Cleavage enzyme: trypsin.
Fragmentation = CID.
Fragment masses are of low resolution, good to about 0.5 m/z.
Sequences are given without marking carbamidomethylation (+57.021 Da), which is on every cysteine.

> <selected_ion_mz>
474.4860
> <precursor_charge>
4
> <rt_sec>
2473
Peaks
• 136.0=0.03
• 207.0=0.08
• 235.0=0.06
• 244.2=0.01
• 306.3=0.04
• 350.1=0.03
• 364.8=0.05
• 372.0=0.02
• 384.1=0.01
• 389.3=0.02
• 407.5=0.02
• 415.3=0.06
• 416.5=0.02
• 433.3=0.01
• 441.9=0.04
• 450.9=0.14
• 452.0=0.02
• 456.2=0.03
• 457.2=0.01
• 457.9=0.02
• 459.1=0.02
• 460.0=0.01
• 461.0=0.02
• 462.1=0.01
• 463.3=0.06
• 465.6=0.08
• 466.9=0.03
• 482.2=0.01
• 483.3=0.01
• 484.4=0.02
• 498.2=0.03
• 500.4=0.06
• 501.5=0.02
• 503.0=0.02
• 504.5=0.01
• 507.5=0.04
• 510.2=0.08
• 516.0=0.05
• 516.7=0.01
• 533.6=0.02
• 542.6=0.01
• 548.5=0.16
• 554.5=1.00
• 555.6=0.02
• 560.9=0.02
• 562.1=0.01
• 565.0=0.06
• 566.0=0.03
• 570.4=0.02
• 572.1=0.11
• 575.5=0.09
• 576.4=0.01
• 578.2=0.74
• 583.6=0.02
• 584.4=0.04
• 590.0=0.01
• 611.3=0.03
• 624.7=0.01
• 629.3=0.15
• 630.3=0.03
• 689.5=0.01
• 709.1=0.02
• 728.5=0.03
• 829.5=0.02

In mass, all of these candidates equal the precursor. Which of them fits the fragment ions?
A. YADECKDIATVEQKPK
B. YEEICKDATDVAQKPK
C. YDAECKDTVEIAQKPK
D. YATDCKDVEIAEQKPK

Answer: A

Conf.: high
Fragment assignments: 554.5: y14(3+), 578.2: y15(3+), 629.3: y5, 450.9: y8(2+), 572.1: y15-18(3+), 575.5: b10-18(2+), 207.0: a2, 500.4: y4, 415.3: y7(2+), 565.0: y10(2+), 235.0: b2, 364.8: y6(2+), 507.5: y9(2+), 584.4: b10(2+), 630.3: y5 13C, 611.3: y5-18, 728.5: y6, 350.1: b3, 501.5: y4 13C